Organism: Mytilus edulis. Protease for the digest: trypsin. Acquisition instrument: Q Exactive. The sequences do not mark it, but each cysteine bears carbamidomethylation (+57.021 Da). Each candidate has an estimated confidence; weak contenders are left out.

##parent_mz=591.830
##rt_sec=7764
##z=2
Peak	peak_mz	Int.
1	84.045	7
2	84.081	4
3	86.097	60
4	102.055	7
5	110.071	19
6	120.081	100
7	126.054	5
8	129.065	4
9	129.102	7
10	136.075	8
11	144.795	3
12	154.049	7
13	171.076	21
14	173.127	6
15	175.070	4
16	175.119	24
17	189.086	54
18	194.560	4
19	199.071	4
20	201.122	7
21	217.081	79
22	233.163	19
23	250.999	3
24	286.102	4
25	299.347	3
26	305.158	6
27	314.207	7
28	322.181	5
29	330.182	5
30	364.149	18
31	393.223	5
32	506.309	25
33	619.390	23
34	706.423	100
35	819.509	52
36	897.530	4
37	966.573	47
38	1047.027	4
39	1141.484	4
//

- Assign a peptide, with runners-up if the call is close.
  SEFLSILAFR
Confidence: near certain

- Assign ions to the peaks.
  84.045 [E-H2O immonium]; 86.097 [L/I immonium]; 102.055 [E immonium]; 120.081 [F immonium]; 173.127 [internal-LS-CO]; 175.119 [y1]; 189.086 [a2]; 199.071 [b2-H2O]; 201.122 [internal-LS]; 217.081 [b2]; 305.158 [y2-NH3]; 314.207 [internal-LSI]; 364.149 [b3]; 393.223 [y3]; 506.309 [y4]; 619.390 [y5]; 706.423 [y6]; 819.509 [y7]; 966.573 [y8]